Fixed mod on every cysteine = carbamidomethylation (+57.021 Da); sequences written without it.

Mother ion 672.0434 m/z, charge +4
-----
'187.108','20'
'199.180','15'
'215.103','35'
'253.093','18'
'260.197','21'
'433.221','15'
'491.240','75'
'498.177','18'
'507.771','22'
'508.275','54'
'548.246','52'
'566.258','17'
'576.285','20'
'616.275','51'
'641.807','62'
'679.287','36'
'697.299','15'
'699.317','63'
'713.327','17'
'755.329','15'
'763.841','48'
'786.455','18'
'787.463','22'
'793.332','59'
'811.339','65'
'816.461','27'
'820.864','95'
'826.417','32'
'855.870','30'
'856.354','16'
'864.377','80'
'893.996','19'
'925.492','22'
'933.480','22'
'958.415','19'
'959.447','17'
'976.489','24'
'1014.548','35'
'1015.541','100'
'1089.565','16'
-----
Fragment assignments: 491.240 y4, 576.285 y9^2, 641.807 y10^2 +M, 699.317 y11^2 +D, 763.841 y12^2 +E, 820.864 y13^2 +N, 864.377 y14^2 +S, 566.258 b5, 697.299 b6 +M, 811.339 b7 +N, 958.415 b8 +F, 755.329 y12-17^2, 855.870 y14-17^2, 433.221 b4-18, 548.246 b5-18, 679.287 b6-18, 793.332 b7-18, 253.093 internal HD, 498.177 internal HDMN
Assignment: EAIHDMNFSNEDMIREFDNMAR
Reliability: 90%
Alternatives: none found
Elemental formula: C111H169N33O39S3; Calculated monoisotopic mass: 2684.1418 Da; Share of listed intensity explained: 57%; Bonds covered: 10 of 21; Neutral mass: 2684.144 Da; Order taken from the database: E1-D5, I14-D18, N19-R22

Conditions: Source organism: Homo sapiens. The sample: material: high-grade serous ovarian tumour tissue; clinical group: high-grade serous ovarian cancer. Peptides were produced with trypsin as the protease. MS/MS fragmentation: HCD.